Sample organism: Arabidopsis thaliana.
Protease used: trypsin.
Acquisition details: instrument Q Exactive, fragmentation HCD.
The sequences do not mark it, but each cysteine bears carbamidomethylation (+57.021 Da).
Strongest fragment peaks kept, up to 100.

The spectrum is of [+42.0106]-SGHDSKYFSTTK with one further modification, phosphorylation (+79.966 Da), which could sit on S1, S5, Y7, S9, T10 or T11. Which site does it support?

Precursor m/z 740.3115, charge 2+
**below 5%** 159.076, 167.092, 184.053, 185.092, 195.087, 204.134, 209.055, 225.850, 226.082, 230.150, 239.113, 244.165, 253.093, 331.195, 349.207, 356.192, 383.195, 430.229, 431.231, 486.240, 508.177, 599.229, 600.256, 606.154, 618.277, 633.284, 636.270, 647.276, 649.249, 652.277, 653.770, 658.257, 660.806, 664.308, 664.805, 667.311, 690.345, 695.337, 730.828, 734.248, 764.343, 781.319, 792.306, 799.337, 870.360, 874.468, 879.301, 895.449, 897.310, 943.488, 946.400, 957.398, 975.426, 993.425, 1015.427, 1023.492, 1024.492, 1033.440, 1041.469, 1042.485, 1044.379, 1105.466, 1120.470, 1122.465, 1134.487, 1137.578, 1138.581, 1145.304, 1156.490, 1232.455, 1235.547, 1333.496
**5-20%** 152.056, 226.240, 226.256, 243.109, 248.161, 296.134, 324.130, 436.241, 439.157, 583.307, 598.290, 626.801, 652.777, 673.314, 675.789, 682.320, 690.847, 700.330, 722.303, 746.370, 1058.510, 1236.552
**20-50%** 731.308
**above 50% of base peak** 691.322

The site is S5, that is, [+42.0106]-SGHDS[+79.9663]KYFSTTK. Putting the modification on S5 matches b6 at 734.248, y6 at 746.370 and y7 at 874.468; putting it on Y7 does not. b3 at 324.130, b4 at 439.157 and y11²⁺ at 675.789: consistent with S5, not with S1. When tested against y4 at 436.241, y5 at 583.307 and y6 at 746.370, the placement at S5 holds and the placement at S9 does not.

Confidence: 0.99
Peak labels: {"a2": 159.08, "GH-CO internal": 167.09, "GH internal": 195.09, "y2-H2O": 230.15, "y2": 248.16, "HD internal": 253.09, "a3": 296.13, "b3": 324.13, "y3-H2O": 331.20, "y3": 349.21, "y4": 436.24, "b4": 439.16, "b5-H3PO4": 508.18, "y5": 583.31, "y10-H3PO4²⁺": 598.29, "b5": 606.15, "y11-H3PO4²⁺": 626.80, "b6-H3PO4": 636.27, "y10²⁺": 647.28, "b11-H2O²⁺": 658.26, "y11²⁺": 675.79, "parent-H3PO4²⁺": 691.32, "parent-H2O²⁺": 731.31, "b6": 734.25, "y6": 746.37, "b7-H3PO4": 799.34, "y7": 874.47, "b7-H2O": 879.30, "b7": 897.31, "y8-H3PO4": 943.49, "b8-H3PO4": 946.40, "b9-H3PO4": 1033.44, "y8": 1041.47, "b8": 1044.38, "y9-H3PO4": 1058.51, "b10-H3PO4": 1134.49, "y9": 1156.49, "b10": 1232.46, "b11": 1333.50}